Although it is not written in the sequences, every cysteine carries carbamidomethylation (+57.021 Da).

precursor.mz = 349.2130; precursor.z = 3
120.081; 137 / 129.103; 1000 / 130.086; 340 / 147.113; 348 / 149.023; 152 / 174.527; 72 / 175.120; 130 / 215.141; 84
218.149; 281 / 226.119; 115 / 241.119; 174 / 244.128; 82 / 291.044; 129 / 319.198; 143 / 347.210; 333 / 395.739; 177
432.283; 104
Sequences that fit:
- KELDKITAK (prob. 99%)
Mods: none; Formula: C46H84N12O15; Monoisotopic mass: 1044.6179 Da; Matched intensity: 63%; Backbone bonds with an ion: 4 of 8; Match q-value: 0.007; Protein match: Periodic tryptophan protein 2 homolog (PWP2, Q15269); Protein positions: 592-600; Neutral mass: 1044.617 Da; Order not fixed by the main ion series: K1-K5
Labelled peaks:
120.081; 137 "none" / 129.103; 1000 "y1-H2O" / 130.086; 340 "y1-NH3" / 147.113; 348 "y1" / 149.023; 152 "none" / 174.527; 72 "none" / 175.120; 130 "none" / 215.141; 84 "none"
218.149; 281 "y2" / 226.119; 115 "none" / 241.119; 174 "b2-NH3" / 244.128; 82 "none" / 291.044; 129 "none" / 319.198; 143 "y3" / 347.210; 333 "none" / 395.739; 177 "none"
432.283; 104 "y4"

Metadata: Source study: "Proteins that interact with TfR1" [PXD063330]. The sample was prepared from Homo sapiens. The sample: material: cell lysate immunoprecipitate; genotype: stable Flag-TfR1 expression; treatment: anti-Flag pull-down (bait Flag-TfR1); extract: anti-Flag immunoprecipitation, gel-excised tryptic digest. Digested with trypsin. Mass spectrometer: Q Exactive. Fragmentation method: HCD.